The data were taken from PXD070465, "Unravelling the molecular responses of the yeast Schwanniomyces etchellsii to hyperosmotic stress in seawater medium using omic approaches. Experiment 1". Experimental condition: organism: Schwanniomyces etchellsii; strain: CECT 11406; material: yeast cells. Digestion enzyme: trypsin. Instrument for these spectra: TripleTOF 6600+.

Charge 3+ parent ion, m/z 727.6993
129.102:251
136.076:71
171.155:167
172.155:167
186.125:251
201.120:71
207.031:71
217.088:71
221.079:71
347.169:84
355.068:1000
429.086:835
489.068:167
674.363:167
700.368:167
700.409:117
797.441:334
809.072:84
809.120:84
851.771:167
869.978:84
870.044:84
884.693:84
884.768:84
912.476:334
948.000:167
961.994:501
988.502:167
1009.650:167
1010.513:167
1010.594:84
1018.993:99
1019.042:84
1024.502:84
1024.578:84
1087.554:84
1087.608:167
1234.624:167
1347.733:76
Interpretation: GSNVDDFVIFVDDVNLREK (fairly confident)
Share of listed intensity explained: 31% | Backbone bonds with an ion: 7 of 18 | Order not shown by the fragments: G1-N3, F7-V8, D12-K19
Fragment annotation: y1-H2O (129.10), y11++ (674.36), y13++ (797.44), y15++ (912.48), y16++ (961.99), y8 (988.50), y17-NH3++ (1010.51), y9 (1087.55), y10 (1234.62), y11 (1347.73)